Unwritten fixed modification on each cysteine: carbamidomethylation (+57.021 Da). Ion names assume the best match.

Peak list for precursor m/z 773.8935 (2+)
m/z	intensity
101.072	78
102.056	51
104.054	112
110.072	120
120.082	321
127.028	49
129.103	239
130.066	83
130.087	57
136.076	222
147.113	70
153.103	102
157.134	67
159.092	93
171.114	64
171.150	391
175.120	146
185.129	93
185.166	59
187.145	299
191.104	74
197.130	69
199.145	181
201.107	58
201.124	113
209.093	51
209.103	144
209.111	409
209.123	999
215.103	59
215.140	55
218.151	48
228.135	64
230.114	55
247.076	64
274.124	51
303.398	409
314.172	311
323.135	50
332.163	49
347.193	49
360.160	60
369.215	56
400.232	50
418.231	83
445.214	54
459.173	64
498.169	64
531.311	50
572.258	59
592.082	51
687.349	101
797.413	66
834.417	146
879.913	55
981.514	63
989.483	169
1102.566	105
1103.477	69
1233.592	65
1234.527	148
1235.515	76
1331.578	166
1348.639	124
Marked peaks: 218.15 y2 +KA, 347.19 y3 +E, 418.23 y4 +A, 531.31 y5 +I, 989.48 y9, 1102.57 y10 +I, 1348.64 y12 +DM, 199.15 b2 +VV, 314.17 b3 +D, 445.21 b4 +M, 201.12 y2-NH3, 171.15 a2, 360.16 int DMI, 459.17 int DVED, 102.06 Imm-E, 104.05 Imm-M
Candidate: VVDMIDVEDIAEKA
Probability correct: 99%
Formula: C66H111N15O25S
Mass error: +8.3 ppm
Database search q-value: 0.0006
From protein: CDGSH iron-sulfur domain protein (Cisd, Q9VAM6)
Organism: Drosophila melanogaster
Observed mass: 1545.772 Da
Order not shown by the fragments: D6-D9, K13-A14

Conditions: The sample comes from Drosophila melanogaster. Digestion of the proteins employed trypsin. Fragmentation by HCD.